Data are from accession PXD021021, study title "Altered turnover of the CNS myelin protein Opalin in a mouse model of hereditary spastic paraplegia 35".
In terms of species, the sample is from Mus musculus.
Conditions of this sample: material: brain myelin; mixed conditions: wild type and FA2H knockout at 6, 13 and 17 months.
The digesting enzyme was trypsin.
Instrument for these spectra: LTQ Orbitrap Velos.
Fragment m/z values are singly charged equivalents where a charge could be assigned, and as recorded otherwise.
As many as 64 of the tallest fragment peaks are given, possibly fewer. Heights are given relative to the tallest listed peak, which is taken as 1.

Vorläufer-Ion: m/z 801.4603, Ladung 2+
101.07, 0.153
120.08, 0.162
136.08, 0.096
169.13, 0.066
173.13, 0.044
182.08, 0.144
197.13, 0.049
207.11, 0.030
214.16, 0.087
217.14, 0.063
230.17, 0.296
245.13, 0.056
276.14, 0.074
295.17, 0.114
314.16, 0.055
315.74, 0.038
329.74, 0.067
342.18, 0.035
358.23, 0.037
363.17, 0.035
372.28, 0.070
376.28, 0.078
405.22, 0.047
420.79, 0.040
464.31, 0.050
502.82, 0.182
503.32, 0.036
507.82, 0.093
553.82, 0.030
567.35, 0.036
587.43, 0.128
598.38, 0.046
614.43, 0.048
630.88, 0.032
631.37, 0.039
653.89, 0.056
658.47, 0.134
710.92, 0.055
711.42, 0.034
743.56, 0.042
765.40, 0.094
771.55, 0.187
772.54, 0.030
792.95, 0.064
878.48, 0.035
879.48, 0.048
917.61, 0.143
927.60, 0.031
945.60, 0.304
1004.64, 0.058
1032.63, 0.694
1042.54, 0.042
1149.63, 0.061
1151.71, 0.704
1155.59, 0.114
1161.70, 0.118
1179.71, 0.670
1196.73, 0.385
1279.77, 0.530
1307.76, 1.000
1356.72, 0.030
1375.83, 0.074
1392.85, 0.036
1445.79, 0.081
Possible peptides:
1) (tmt)-K(tmt)ALC(pam)SFQIY | firm, 99%
Modified residues: a TMT 6/10/11-plex tag on the N-terminus, a TMT 6/10/11-plex tag on K1 and propionamide on C4; Theoretical neutral mass: 1600.9053 Da; Mass error: +0.5 ppm; Share of listed intensity explained: 71%; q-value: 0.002; Protein match: Cystatin-C (Cst3, P21460); Protein positions: 114-122; Species: Mus musculus; Neutral mass: 1600.906 Da; Residues the ladder does not order: none
Annotated peaks:
Q immonium: 101.07
F immonium: 120.08
Y immonium: 136.08
y1: 182.08
whole tag: 230.17
int(FQ): 276.14
y2: 295.17
int(SFQ): 363.17
y3-H2O: 405.22
b5-H2O(2+): 507.82
b1: 587.43
b2: 658.47
b8(2+): 710.92
a3: 743.56
b3: 771.55
precursor-NH3(2+): 792.95
a4: 917.61
b4: 945.60
a5: 1004.64
b5: 1032.63
a6: 1151.71
b6-H2O: 1161.70
b6: 1179.71
a7: 1279.77
b7: 1307.76